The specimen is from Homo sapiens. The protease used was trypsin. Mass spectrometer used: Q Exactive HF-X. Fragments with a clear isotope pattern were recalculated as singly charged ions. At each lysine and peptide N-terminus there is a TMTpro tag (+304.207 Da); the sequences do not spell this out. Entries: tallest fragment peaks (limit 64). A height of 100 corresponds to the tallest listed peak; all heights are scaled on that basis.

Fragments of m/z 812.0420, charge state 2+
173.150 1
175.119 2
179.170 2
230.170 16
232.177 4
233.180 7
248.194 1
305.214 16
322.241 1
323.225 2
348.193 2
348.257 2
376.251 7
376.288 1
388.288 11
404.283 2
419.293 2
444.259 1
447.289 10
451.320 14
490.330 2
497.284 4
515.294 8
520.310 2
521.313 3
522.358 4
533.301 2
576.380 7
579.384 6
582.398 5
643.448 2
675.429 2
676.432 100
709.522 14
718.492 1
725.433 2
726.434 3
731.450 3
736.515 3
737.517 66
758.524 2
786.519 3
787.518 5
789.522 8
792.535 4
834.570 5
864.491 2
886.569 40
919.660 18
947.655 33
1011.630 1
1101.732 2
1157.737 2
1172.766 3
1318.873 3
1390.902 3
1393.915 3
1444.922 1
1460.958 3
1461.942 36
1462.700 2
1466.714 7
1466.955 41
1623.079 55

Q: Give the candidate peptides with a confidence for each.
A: KPIPGAK
Confidence: very strong

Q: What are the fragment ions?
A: cleaved tag = 305.214, y(1) = 451.320, y(2) = 522.358, y(3) = 579.384, y(4) = 676.432, a(1) = 709.522, b(1) = 737.517, y(5) = 789.522, b(2) = 834.570, y(6) = 886.569, a(3) = 919.660, b(3) = 947.655, b(5) = 1101.732, b(6) = 1172.766, p = 1623.079

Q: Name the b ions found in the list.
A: b1, b2, b3, b5 and b6.

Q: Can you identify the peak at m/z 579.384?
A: m/z 579.384 is assigned as y(3), that is, the last 3 residues (GAK), charge 1+.

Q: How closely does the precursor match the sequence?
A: The calculated m/z is 812.0423, so the error is -0.4 ppm.